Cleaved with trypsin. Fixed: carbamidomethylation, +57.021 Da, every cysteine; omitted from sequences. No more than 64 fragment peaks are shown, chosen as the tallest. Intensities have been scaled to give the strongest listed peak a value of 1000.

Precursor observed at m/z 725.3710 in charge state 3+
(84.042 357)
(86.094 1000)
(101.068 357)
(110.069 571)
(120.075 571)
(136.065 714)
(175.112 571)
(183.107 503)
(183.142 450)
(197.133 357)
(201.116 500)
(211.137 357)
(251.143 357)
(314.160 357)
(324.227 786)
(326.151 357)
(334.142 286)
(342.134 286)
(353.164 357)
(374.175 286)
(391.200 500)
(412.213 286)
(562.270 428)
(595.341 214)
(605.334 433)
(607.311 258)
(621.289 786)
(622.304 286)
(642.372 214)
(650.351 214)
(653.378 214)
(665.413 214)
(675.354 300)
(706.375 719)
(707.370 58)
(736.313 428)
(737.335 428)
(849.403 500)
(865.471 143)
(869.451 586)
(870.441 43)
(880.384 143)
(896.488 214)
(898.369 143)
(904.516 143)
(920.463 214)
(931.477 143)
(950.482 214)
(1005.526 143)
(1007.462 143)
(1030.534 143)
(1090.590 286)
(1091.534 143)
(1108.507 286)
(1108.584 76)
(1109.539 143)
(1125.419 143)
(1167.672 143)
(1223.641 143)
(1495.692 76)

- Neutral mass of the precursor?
  The calculation (m/z − 1.00728) × 3 returns 2173.091 Da.

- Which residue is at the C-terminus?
  The residue is arginine (R).

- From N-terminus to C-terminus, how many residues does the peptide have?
  Peptide length = 20 residues.

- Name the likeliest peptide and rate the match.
  1. NSPILILDEATSALDTESER, secure, 99%

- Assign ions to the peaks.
  - immonium E-H2O, 84.042
- immonium L/I, 86.094
- y1, 175.112
- int PIL, 324.227
- y3-NH3, 374.175
- y3, 391.200
- b4, 412.213
- y5, 621.289
- y6, 736.313
- y7, 849.403
- y8, 920.463
- y9, 1007.462
- y19 2+, 1030.534
- y10-NH3, 1091.534
- y10, 1108.507
- b11, 1167.672

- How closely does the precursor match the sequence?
  Theoretical m/z = 725.3656, thus error = +7.4 ppm.

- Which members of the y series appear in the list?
  y1, y3, y5, y6, y7, y8, y9, y10 and y19.